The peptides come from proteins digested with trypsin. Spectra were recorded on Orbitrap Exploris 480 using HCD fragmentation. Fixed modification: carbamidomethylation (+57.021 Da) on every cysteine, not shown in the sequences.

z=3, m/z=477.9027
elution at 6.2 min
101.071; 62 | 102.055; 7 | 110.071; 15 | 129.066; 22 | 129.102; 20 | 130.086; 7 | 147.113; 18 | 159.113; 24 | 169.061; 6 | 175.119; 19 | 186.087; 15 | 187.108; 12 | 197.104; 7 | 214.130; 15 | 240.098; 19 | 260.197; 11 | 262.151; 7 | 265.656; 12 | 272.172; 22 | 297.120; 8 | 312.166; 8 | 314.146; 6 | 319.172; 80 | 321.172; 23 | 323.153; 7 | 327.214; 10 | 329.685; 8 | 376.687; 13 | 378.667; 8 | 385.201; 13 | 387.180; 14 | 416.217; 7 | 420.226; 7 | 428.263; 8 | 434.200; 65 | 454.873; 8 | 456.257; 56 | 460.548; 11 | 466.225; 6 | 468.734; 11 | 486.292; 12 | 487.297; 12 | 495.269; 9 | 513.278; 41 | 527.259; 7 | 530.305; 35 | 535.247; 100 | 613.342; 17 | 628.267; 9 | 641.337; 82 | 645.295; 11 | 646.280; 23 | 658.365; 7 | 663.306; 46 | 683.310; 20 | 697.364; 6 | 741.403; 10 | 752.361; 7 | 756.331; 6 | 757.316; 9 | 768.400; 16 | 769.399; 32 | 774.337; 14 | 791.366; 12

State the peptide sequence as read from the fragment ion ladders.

Precursor record: m/z 477.9027 | charge 3+ | neutral mass 1430.686 Da.

From a start of water plus a proton (19.018), the y ions read from the C-terminal end:
y1 175.119: +156.101 = R
y2 262.151: +87.032 = S
y3 319.172: +57.021 = G
y4 434.200: +115.028 = D
y5 535.247: +101.047 = T
y6 663.306: +128.059 = Q
y7 791.366: +128.060 = Q
From the final y ion to the full peptide (MH+): 640.33 = residues left unassigned

Here is the b series, read from the N-terminus and starting from a proton (1.007):
b2 214.130: +213.123 = a gap consistent with G + R, or N + V
b3 327.214: +113.084 = L/I
b4 456.257: +129.043 = E
b5 513.278: +57.021 = G
b6 641.337: +128.059 = Q
b7 769.399: +128.062 = Q

That gives [213.123 Da]LEGQQQTDGSR; these steps do not settle the rest. Each L may be isoleucine.

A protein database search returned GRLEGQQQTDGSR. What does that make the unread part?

- GR: calculated 213.123, observed 213.123
The peptide's calculated mass is 1430.686 Da.

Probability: 99%
Fragment annotation:
- 535.247: y5
- 641.337: b6
- 319.172: y3
- 434.200: y4
- 101.071: immonium Q
- 456.257: b4
- 663.306: y6
- 513.278: b5
- 769.399: b7
- 646.280: y6-NH3
- 321.172: b6^2
- 175.119: y1
- 613.342: a6
- 186.087: int(GQ)
- 214.130: b2
- 387.180: y7-H2O^2
- 774.337: y7-NH3
- 376.687: b7-NH3^2
- 385.201: b7^2
- 791.366: y7
- 645.295: y6-H2O
- 327.214: b3
- 741.403: a7
- 495.269: b5-H2O
- 312.166: b6-H2O^2
- 428.263: a4
- 197.104: b2-NH3
- 262.151: y2
- 323.153: y6-H2O^2
- 102.055: immonium E
- 314.146: int(GQQ)